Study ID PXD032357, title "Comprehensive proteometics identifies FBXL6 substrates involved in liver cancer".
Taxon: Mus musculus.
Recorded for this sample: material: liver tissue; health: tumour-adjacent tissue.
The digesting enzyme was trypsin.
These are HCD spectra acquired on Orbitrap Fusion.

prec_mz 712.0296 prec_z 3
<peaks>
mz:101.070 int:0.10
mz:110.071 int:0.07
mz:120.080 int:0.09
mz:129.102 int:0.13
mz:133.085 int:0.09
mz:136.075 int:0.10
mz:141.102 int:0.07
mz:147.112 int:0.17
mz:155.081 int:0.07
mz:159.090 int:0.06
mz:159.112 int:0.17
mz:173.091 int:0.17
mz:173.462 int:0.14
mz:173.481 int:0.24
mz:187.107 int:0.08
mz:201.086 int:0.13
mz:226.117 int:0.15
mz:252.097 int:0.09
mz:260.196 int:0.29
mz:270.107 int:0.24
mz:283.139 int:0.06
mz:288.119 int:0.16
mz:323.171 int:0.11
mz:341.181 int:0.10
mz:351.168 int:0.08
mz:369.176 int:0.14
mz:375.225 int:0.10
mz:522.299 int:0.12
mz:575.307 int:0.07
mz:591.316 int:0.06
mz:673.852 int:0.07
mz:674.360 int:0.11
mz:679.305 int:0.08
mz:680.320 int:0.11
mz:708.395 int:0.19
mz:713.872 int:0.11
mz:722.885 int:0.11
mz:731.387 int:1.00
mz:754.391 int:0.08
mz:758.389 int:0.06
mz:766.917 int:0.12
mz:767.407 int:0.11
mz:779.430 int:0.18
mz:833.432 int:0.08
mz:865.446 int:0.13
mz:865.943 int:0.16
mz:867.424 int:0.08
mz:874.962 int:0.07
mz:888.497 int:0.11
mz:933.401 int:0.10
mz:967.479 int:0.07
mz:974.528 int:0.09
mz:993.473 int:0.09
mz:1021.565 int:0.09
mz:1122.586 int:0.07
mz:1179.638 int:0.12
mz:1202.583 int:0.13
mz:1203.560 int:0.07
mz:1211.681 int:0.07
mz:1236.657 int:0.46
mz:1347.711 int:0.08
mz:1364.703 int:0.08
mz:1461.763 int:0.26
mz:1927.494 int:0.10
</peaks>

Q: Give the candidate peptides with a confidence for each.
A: {"EASVQSAPQGGTK(+114.04)ASVFDLK": "99%"}

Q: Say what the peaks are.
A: [(147.112, "y1+"), (260.196, "y2+"), (375.225, "y3+"), (522.299, "y4+"), (708.395, "y6+"), (779.430, "y7+"), (1021.565, "y8+"), (1179.638, "y10+"), (1236.657, "y11+"), (1364.703, "y12+"), (1461.763, "y13+"), (731.387, "y13++"), (766.917, "y14++"), (201.086, "b2+"), (288.119, "b3+"), (129.102, "y1-H2O+"), (673.852, "y12-H2O++"), (722.885, "y13-NH3++"), (758.389, "y14-NH3++"), (865.446, "y16-H2O++"), (865.943, "y16-NH3++"), (270.107, "b3-H2O+"), (369.176, "b4-H2O+"), (173.091, "a2+"), (159.112, "internal SV-CO"), (187.107, "internal SV"), (226.117, "internal PQ"), (283.139, "internal PQG"), (101.070, "immonium Q"), (120.080, "immonium F"), (674.360, "y12-H2O++ isotope")]

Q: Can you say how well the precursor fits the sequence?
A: -1.5 ppm, based on a calculated m/z of 712.0307.

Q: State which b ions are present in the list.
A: b2 and b3.

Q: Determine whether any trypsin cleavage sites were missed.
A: No missed sites.